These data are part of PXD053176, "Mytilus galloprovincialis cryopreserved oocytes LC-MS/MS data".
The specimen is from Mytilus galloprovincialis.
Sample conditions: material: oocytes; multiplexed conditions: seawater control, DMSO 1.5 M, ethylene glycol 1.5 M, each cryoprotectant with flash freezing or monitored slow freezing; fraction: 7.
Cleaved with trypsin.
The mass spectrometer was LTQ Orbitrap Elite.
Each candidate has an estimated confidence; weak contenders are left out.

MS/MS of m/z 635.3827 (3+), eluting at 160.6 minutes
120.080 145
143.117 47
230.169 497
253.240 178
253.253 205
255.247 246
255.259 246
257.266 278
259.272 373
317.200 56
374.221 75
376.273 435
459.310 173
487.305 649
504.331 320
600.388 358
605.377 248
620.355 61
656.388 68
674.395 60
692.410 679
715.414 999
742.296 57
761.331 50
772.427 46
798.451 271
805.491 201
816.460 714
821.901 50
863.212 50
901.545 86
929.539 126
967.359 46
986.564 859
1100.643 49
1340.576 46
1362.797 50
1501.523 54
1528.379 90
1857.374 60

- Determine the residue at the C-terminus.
  Lysine, K.

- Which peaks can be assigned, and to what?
  376.273 = y1; 504.331 = y2; 605.377 = y3; 692.410 = y4; 805.491 = y5; 317.200 = b1; 374.221 = b2; 487.305 = b3; 600.388 = b4; 715.414 = b5; 816.460 = b6; 929.539 = b7; 986.564 = b8; 674.395 = y4-H2O; 901.545 = y6-NH3; 798.451 = b6-H2O; 459.310 = a3; 230.169 = whole tag

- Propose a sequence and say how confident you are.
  {"[TMT6plex]-SGIIDTLGLISTQK[TMT6plex]": "secure, 99%"}

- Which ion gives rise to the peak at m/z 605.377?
  It is y3 at m/z 605.377: the last 3 residues (TQK), charge 1+.

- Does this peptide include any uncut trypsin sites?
  It has none.

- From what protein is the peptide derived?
  Insulin-like growth factor 2 receptor (MGAL_10B031949, A0A8B6CYI6), residues 2008 to 2021.